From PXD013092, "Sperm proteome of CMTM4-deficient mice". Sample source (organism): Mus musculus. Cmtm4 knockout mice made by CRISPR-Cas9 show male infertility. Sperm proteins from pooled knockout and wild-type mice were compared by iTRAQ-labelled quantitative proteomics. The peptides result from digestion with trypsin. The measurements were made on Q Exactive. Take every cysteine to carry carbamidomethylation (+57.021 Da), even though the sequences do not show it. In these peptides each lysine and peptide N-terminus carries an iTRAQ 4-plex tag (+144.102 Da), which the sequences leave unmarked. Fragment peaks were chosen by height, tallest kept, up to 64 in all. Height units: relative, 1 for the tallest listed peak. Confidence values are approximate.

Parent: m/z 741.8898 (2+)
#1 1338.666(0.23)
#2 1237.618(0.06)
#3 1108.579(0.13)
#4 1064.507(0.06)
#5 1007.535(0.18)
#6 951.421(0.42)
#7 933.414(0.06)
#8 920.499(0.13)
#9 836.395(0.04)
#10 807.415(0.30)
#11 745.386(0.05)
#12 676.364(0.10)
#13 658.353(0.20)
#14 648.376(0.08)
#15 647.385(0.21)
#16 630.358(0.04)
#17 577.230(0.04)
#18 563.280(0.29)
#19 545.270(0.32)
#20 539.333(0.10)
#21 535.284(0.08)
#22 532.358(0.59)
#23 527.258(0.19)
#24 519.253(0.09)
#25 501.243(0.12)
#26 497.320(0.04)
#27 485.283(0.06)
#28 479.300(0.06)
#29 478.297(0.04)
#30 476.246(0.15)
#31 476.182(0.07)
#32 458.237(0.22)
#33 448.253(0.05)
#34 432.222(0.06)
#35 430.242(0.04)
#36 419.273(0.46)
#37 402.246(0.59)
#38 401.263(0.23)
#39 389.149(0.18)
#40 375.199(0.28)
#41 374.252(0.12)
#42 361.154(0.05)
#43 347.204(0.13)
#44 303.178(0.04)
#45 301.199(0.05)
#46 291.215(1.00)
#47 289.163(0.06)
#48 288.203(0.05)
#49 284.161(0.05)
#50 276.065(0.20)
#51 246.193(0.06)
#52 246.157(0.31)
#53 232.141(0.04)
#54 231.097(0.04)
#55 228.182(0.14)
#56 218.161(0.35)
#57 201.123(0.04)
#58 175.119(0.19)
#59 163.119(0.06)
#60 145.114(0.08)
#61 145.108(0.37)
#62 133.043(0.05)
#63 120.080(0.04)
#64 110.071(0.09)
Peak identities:
| m/z | ion |
|---|---|
| 291.215 | y1+ |
| 419.273 | y2+ |
| 532.358 | y3+ |
| 647.385 | y4+ |
| 807.415 | y5+ |
| 920.499 | y6+ |
| 1007.535 | y7+ |
| 1108.579 | y8+ |
| 1237.618 | y9+ |
| 246.157 | b1+ |
| 375.199 | b2+ |
| 476.246 | b3+ |
| 563.280 | b4+ |
| 676.364 | b5+ |
| 836.395 | b6+ |
| 951.421 | b7+ |
| 1064.507 | b8+ |
| 401.263 | y2-H2O+ |
| 402.246 | y2-NH3+ |
| 630.358 | y4-NH3+ |
| 458.237 | b3-H2O+ |
| 545.270 | b4-H2O+ |
| 658.353 | b5-H2O+ |
| 933.414 | b7-H2O+ |
| 218.161 | a1+ |
| 347.204 | a2+ |
| 448.253 | a3+ |
| 535.284 | a4+ |
| 201.123 | int SL |
| 231.097 | int ET |
| 276.065 | int CD |
| 361.154 | int SLC |
| 389.149 | int LCD |
| 476.182 | int SLCD |
| 133.043 | imm. C(cam) |
| 145.108 | whole tag |
Peptide: TETSLCDIQK, 99%
Molecular formula: C56[13C]6H107N15[15N]2O22S
Theoretical neutral mass: 1481.7639 Da
Mass error: +0.8 ppm
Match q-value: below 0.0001
Taxon: Mus musculus
Order not fixed by the main ion series: none